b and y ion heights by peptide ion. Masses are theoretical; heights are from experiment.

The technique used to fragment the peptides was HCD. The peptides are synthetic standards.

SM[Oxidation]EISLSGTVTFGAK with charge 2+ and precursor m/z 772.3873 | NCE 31
147.11: 9 "y1"
218.15: 4 "y2"
235.07: 77 "b2"
275.17: 14 "y3"
364.12: 100 "b3"
422.24: 20 "y4"
477.20: 16 "b4"
523.29: 33 "y5"
564.23: 8 "b5"
622.36: 9 "y6"
677.32: 2 "b6"
723.40: 6 "y7"
780.43: 31 "y8"
867.46: 60 "y9"
980.54: 27 "y10"
1021.49: 1 "b10"
1067.57: 89 "y11"
1180.66: 23 "y12"
1309.70: 20 "y13"

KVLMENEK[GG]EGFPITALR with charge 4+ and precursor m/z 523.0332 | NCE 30
175.12: 7 "y1"
228.17: 3 "b2"
230.65: 3 "y4(2+)"
288.20: 5 "y2"
335.72: 18 "y6(2+)"
341.25: 6 "b3"
359.24: 12 "y3"
460.29: 100 "y4"
472.30: 7 "b4"
573.37: 16 "y5"
601.34: 6 "b5"
608.31: 3 "b9(2+)"
623.35: 2 "y10(2+)"
636.82: 4 "b10(2+)"
670.42: 14 "y6"
710.35: 25 "b11(2+)"
715.38: 4 "b6"
758.88: 4 "b12(2+)"
844.42: 6 "b7"
1086.56: 2 "b8"

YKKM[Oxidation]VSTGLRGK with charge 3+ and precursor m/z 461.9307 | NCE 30
147.11: 3 "y1"
204.13: 3 "y2"
265.67: 11 "y5(2+)"
284.15: 4 "b4(2+)"
292.17: 19 "b2"
316.20: 21 "y6(2+)"
333.69: 14 "b5(2+)"
359.71: 13 "y7(2+)"
360.24: 6 "y3"
377.20: 14 "b6(2+)"
427.73: 7 "b7(2+)"
473.32: 9 "y4"
482.77: 14 "y9(2+)"
530.34: 75 "y5"
546.81: 100 "y10(2+)"
610.86: 48 "y11(2+)"
631.39: 71 "y6"
666.36: 10 "b5"
718.42: 33 "y7"
817.49: 8 "y8"
964.52: 6 "y9"

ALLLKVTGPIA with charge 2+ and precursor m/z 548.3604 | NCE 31
185.13: 60 "b2"
203.14: 3 "y2"
298.21: 39 "b3"
300.19: 8 "y3"
357.21: 12 "y4"
398.77: 6 "b8(2+)"
411.30: 8 "b4"
447.29: 15 "b9(2+)"
456.30: 4 "y9(2+)"
458.26: 8 "y5"
557.33: 5 "y6"
638.46: 7 "b6"
685.42: 35 "y7"
739.51: 10 "b7"
796.53: 100 "b8"
798.51: 47 "y8"
893.58: 4 "b9"
911.59: 50 "y9"

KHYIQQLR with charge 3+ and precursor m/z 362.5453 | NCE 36
175.12: 100 "y1"
215.12: 2 "b3(2+)"
266.16: 31 "b2"
288.20: 45 "y2"
416.26: 45 "y3"
429.22: 38 "b3"
542.31: 3 "b4"
544.32: 24 "y4"
657.40: 3 "y5"

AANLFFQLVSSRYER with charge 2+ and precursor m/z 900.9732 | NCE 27
143.08: 5 "b2"
175.12: 100 "y1"
257.12: 47 "b3"
370.21: 30 "b4"
467.22: 16 "y3"
517.28: 20 "b5"
569.30: 7 "y9(2+)"
642.84: 10 "y10(2+)"
664.35: 9 "b6"
716.37: 10 "y11(2+)"
772.91: 15 "y12(2+)"
797.39: 13 "y6"
829.94: 14 "y13(2+)"
896.46: 14 "y7"
905.49: 12 "b8"
1137.60: 17 "y9"
1284.67: 12 "y10"
1334.72: 9 "b12"
1626.83: 43 "b14"

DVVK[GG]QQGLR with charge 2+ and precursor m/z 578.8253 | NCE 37
175.12: 29 "y1"
215.10: 49 "b2"
345.22: 24 "y3"
422.24: 10 "y6(2+)"
471.78: 11 "y7(2+)"
473.28: 29 "y4"
601.34: 95 "y5"
843.48: 100 "y6"
942.55: 60 "y7"

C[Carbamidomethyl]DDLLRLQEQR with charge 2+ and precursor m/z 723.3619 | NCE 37
175.12: 64 "y1"
276.06: 23 "b2"
303.18: 85 "y2"
391.09: 91 "b3"
415.24: 7 "y6(2+)"
432.22: 20 "y3"
471.78: 9 "y7(2+)"
504.18: 17 "b4"
528.32: 100 "y8(2+)"
560.28: 17 "y4"
585.83: 72 "y9(2+)"
673.36: 44 "y5"
773.36: 22 "b6"
1014.50: 19 "b8"
1143.55: 41 "b9"
1271.60: 8 "b10"

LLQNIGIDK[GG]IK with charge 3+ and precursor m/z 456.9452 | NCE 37
147.11: 29 "y1"
227.18: 25 "b2"
260.20: 31 "y2"
355.23: 28 "b3"
365.73: 1 "y5(2+)"
469.28: 39 "b4"
502.33: 41 "y3"
582.36: 3 "b5"
617.36: 100 "y4"
639.38: 5 "b6"
730.45: 36 "y5"
787.47: 60 "y6"
900.55: 9 "y7"
1014.59: 7 "y8"

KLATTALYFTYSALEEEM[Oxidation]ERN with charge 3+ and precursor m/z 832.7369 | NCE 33
133.06: 43 "y1"
242.19: 10 "b2"
289.16: 49 "y2"
313.22: 10 "b3"
414.27: 9 "b4"
418.20: 39 "y3"
431.76: 11 "b8(2+)"
505.29: 5 "b9(2+)"
515.32: 6 "b5"
533.23: 9 "y8(2+)"
555.81: 32 "b10(2+)"
565.24: 39 "y4"
586.36: 27 "b6"
612.26: 8 "y10(2+)"
680.86: 6 "b12(2+)"
694.28: 60 "y5"
699.44: 91 "b7"
823.33: 96 "y6"
862.50: 100 "b8"
952.37: 98 "y7"
1009.57: 53 "b9"
1065.45: 58 "y8"
1110.62: 45 "b10"
1136.49: 28 "y9"
1223.52: 29 "y10"
1273.68: 8 "b11"
1386.58: 6 "y11"
1431.75: 6 "b13"